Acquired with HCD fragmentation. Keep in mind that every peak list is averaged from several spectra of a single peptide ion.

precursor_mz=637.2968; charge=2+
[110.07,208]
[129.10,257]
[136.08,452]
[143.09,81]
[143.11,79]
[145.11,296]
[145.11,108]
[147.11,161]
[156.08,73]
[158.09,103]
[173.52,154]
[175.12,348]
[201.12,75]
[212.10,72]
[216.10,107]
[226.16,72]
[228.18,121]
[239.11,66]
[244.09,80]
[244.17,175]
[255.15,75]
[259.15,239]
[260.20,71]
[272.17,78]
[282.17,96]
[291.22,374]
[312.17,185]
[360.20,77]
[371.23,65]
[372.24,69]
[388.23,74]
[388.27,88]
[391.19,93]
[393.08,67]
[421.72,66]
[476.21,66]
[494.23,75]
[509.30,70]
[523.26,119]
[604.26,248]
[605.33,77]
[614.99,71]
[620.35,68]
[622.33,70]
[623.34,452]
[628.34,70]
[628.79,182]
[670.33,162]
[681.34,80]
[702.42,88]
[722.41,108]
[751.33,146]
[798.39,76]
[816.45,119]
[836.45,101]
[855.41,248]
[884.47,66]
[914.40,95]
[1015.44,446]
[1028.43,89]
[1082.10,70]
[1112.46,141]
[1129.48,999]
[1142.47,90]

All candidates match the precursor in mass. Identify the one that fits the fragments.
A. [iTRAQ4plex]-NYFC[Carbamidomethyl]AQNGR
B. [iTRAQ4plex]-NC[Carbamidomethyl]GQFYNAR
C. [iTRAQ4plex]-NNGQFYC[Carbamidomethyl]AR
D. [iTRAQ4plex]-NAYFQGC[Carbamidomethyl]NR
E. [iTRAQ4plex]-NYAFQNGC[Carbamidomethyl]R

Choice B ([iTRAQ4plex]-NC[Carbamidomethyl]GQFYNAR). Matched b and y ions by option: 3 for A, 13 for B, 4 for C, 4 for D and 4 for E.

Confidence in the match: 0.99
Fragment ions: y1 = 175.12; y3 = 360.20; y4 = 523.26; y5 = 670.33; y6 = 798.39; y7 = 855.41; y8 = 1015.44; b1 = 259.15; b3 = 476.21; b4 = 604.26; b5 = 751.33; b6 = 914.40; b7 = 1028.43; y1-NH3 = 158.09; a2 = 391.19; parent-NH3++ = 628.79; immonium Y = 136.08; cleaved tag = 145.11